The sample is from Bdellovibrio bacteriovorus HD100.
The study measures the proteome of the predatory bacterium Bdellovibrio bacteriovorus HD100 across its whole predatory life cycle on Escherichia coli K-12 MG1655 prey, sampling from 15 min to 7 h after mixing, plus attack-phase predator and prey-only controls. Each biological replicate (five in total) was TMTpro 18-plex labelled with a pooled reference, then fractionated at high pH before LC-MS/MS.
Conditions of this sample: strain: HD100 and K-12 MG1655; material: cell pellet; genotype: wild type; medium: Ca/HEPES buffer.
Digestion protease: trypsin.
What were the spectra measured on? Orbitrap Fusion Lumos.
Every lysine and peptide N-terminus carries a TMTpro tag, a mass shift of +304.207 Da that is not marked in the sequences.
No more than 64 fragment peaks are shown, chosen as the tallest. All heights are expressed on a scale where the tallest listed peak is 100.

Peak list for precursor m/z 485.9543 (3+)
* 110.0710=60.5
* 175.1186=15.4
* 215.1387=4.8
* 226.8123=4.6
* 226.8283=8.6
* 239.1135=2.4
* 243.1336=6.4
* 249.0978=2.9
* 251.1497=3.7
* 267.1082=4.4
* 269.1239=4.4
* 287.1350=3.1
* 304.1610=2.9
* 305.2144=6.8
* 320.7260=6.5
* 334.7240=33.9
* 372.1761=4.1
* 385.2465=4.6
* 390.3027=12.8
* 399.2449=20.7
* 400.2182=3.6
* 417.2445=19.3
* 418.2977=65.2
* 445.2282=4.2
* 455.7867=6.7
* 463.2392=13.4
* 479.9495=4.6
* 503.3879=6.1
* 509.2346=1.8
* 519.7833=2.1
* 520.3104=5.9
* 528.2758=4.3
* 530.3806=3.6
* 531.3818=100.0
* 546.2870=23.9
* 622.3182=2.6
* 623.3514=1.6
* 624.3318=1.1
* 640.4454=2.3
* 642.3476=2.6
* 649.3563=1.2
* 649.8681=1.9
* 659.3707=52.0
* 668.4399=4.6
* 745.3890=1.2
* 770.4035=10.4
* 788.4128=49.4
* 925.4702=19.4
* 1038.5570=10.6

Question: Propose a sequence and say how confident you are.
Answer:
  ILHELELER - confident, 99%

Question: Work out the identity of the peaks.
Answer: 110.0710 imm H, 175.1186 y1, 215.1387 EL-CO internal, 239.1135 HE-CO internal, 243.1336 EL internal, 249.0978 HE-H2O internal, 251.1497 LH internal, 267.1082 HE internal, 287.1350 y2-NH3, 304.1610 y2, 305.2144 tag ion, 334.7240 b3++, 372.1761 ELE internal, 390.3027 a1, 399.2449 b4++, 400.2182 y3-NH3, 417.2445 y3, 418.2977 b1, 455.7867 b5++, 463.2392 y7++, 479.9495 p-H2O+++, 503.3879 a2, 509.2346 HELE internal, 519.7833 y8++, 520.3104 b6++, 528.2758 y4-H2O, 531.3818 b2, 546.2870 y4, 640.4454 a3, 642.3476 y5-NH3, 659.3707 y5, 668.4399 b3, 770.4035 y6-H2O, 788.4128 y6, 925.4702 y7, 1038.5570 y8

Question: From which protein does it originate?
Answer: Ribosome-binding factor A (rbfA, Q6MMS5), residues 111 to 119.

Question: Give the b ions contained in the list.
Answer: b1, b2, b3, b4, b5 and b6.

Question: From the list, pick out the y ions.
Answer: y1, y2, y3, y4, y5, y6, y7 and y8.